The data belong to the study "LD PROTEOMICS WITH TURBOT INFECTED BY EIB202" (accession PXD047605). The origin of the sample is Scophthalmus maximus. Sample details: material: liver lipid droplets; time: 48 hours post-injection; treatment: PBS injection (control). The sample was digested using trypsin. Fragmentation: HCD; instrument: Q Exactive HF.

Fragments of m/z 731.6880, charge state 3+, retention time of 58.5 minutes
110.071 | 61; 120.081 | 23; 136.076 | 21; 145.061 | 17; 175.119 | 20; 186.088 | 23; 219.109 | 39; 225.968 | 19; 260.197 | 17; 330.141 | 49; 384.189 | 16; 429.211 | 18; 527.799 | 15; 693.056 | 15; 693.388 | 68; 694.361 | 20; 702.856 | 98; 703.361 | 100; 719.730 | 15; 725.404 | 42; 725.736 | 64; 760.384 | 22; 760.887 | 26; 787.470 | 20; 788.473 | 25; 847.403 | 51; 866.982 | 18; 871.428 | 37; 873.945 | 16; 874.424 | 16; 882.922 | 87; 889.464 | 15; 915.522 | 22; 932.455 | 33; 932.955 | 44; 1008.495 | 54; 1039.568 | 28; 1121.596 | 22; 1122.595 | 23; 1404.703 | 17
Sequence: SGGQVASSDPWLHSFLEGYR
How sure: 90%
Modifications: none | Molecular formula: C98H141N27O31 | Monoisotopic mass: 2192.0287 Da | Precursor mass error: +6.1 ppm | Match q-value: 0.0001
Peak identities:
110.07	imm(H)
120.08	imm(F)
136.08	imm(Y)
145.06	b(2)
175.12	y(1)
186.09	int(GQ)
330.14	b(4)
384.19	y(6)-NH3++
429.21	b(5)
702.86	y(11)++
703.36	y(11)++ iso1
847.40	y(14)++
871.43	y(7)
882.92	y(15)++
932.46	y(16)++
932.96	y(16)++ iso1
1008.50	y(8)
1404.70	y(11)